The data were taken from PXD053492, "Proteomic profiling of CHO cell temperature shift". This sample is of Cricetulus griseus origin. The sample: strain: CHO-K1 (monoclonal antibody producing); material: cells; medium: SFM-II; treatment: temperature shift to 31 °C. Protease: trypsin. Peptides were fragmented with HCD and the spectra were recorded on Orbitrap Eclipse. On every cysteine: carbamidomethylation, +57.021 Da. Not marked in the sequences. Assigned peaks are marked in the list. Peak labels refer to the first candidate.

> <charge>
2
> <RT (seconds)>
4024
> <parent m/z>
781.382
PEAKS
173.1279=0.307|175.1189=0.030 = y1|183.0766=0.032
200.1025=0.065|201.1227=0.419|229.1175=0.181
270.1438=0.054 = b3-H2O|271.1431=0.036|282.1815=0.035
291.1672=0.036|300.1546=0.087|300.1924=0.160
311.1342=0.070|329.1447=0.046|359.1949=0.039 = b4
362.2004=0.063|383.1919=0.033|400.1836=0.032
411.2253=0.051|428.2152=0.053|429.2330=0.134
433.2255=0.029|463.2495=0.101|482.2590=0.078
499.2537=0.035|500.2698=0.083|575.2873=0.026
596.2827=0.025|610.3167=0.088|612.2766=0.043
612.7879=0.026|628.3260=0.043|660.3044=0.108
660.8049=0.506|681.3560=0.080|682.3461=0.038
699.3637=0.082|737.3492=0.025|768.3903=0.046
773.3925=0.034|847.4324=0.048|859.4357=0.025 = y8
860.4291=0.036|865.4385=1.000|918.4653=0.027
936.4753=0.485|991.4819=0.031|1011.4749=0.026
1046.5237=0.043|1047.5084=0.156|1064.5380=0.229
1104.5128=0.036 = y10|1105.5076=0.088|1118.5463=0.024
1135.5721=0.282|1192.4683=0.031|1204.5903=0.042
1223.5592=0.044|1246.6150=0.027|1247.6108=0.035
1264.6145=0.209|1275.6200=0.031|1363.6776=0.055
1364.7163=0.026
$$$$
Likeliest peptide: STVAVNMSDLGSQPR - 60%; else AAEGVSAADMAKRER - 5%